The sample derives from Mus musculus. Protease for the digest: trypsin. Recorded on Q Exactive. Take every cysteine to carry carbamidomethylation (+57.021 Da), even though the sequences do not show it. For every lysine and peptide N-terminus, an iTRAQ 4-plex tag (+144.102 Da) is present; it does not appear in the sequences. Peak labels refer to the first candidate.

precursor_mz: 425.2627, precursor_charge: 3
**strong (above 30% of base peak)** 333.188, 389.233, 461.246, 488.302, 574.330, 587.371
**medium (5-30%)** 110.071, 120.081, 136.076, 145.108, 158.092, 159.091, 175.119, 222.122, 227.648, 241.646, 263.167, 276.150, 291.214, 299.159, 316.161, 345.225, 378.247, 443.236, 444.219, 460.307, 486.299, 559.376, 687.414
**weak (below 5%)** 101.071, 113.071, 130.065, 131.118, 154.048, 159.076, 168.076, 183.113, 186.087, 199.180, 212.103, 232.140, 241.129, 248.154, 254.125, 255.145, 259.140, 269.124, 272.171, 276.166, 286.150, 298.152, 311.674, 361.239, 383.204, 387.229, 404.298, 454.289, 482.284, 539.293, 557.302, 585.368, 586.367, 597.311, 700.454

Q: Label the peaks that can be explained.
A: 175.119: y1 +R | 276.166: y2 +T | 333.188: y3 +G | 461.246: y4 +Q | 574.330: y5 +L | 687.414: y6 +L | 276.150: b1 +M | 389.233: b2 +L | 488.302: b3 +V | 587.371: b4 +V | 700.454: b5 +L | 158.092: y1-NH3 | 259.140: y2-NH3 | 316.161: y3-NH3 | 443.236: y4-H2O | 444.219: y4-NH3 | 222.122: y4-H2O++ | 557.302: y5-NH3 | 248.154: a1 | 361.239: a2 | 460.307: a3 | 559.376: a4 | 159.076: internal GT | 186.087: internal QG | 101.071: Imm-Q | 145.108: cleaved tag

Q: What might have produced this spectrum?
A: MLVVLLQGTR - 99%

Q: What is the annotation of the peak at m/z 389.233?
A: The peak at m/z 389.233 comes from b2, that is, the first 2 residues (ML), charge 1+.

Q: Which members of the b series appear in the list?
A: b1, b2, b3, b4 and b5.

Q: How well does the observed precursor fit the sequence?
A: The m/z calculates to 425.2643, so the error is -3.7 ppm.